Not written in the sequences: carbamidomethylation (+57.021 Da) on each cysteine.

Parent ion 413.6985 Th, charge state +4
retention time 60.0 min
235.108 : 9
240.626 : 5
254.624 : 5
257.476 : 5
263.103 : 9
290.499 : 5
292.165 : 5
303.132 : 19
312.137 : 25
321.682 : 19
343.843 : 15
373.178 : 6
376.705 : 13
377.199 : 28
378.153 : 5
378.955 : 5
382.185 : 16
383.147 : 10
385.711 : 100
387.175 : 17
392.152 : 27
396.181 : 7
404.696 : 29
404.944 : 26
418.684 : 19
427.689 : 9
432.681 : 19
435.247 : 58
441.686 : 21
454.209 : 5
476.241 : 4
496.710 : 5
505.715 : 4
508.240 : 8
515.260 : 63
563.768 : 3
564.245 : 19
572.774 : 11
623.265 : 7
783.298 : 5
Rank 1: KYN(deam)TDCVQGLTHSK (prob. 0.85)
Mods: deamidation on N3; Elemental formula: C69H110N20O25S; Precursor error: -1.4 ppm; Cleavages seen: 6 of 13; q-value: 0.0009; Source protein: Sodium/potassium-transporting ATPase subunit alpha-3 (Atp1a3, Q6PIC6); Residues: 44-57; Taxon: Mus musculus
Assigned peaks:
235.108 : 9 = none
240.626 : 5 = none
254.624 : 5 = b4++
257.476 : 5 = y7+++
263.103 : 9 = none
290.499 : 5 = y8+++
292.165 : 5 = b2
303.132 : 19 = b5-H2O++
312.137 : 25 = b5++
321.682 : 19 = y6++
343.843 : 15 = y9+++
373.178 : 6 = none
376.705 : 13 = y7-H2O++
377.199 : 28 = y7-NH3++
378.153 : 5 = none
378.955 : 5 = none
382.185 : 16 = y10+++
383.147 : 10 = b6-H2O++
385.711 : 100 = y7++
387.175 : 17 = none
392.152 : 27 = b6++
396.181 : 7 = none
404.696 : 29 = none
404.944 : 26 = none
418.684 : 19 = none
427.689 : 9 = none
432.681 : 19 = b7-H2O++
435.247 : 58 = y8++
441.686 : 21 = b7++
454.209 : 5 = y12+++
476.241 : 4 = none
496.710 : 5 = b8-H2O++
505.715 : 4 = b8++
508.240 : 8 = b4
515.260 : 63 = y9++
563.768 : 3 = y10-H2O++
564.245 : 19 = none
572.774 : 11 = y10++
623.265 : 7 = b5
783.298 : 5 = b6

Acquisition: Sample source (organism): Mus musculus. Synaptosomes/microsomes isolated by sucrose-gradient centrifugation, cross-linked with 1 mM DSSO, reduced, alkylated, Lys-C/trypsin digested, SCX fractionated; C18 reversed-phase LC on Orbitrap with CID-MS2-MS3-ETD-MS2 acquisition. Recorded for this sample: run type: fraction series; strain: C57BL/6; material: hippocampus; extract: synaptosome fraction; treatment: DSSO cross-linking; fraction: SCX fraction 18. Cleavage enzyme: trypsin. Instrument: LTQ Orbitrap Elite (fragmentation by CID).